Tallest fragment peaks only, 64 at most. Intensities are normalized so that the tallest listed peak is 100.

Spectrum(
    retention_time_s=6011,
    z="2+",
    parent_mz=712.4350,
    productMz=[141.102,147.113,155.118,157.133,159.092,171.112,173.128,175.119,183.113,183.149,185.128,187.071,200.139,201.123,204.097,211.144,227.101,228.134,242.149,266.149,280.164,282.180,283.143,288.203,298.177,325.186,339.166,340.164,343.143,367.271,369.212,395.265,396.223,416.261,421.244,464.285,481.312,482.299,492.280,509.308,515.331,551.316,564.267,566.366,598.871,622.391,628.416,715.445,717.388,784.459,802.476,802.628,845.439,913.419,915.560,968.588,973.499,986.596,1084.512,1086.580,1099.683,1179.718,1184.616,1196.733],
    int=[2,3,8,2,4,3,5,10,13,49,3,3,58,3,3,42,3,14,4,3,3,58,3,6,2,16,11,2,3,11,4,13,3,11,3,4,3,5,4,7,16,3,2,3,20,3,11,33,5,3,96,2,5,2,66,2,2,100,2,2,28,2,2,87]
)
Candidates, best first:
* NLPLALSSLVQLR [99%]
Modifications: none
Chemical formula: C64H114N18O18
Calculated monoisotopic mass: 1422.8558 Da
Share of listed intensity explained: 89%
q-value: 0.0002
Protein's organism: Rattus norvegicus
Residues the ladder does not order: N1-L2
Ion assignments: internal LA-CO 157.133, internal LS-CO 173.128, y1 175.119, internal LS-H2O 183.113, internal LP-CO 183.149, internal LA 185.128, a2 200.139, internal LS 201.123, internal LP 211.144, b2 228.134, internal QL 242.149, internal PLA 282.180, y2 288.203, b3 325.186, internal LPLA 395.265, y3 416.261, b4-NH3 421.244, a5 481.312, internal PLALS 482.299, b5-NH3 492.280, b5 509.308, y4 515.331, y11 2+ 598.871, b6 622.391, y5 628.416, y6 715.445, y7-H2O 784.459, y7 802.476, y8 915.560, y9-H2O 968.588, y9 986.596, y10 1099.683, y11-NH3 1179.718, y11 1196.733

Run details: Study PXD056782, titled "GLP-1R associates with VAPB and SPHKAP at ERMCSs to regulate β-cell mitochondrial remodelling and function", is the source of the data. Sample from Rattus norvegicus. Proteolysis was carried out with trypsin. Spectra were acquired by HCD fragmentation; the instrument was Q Exactive.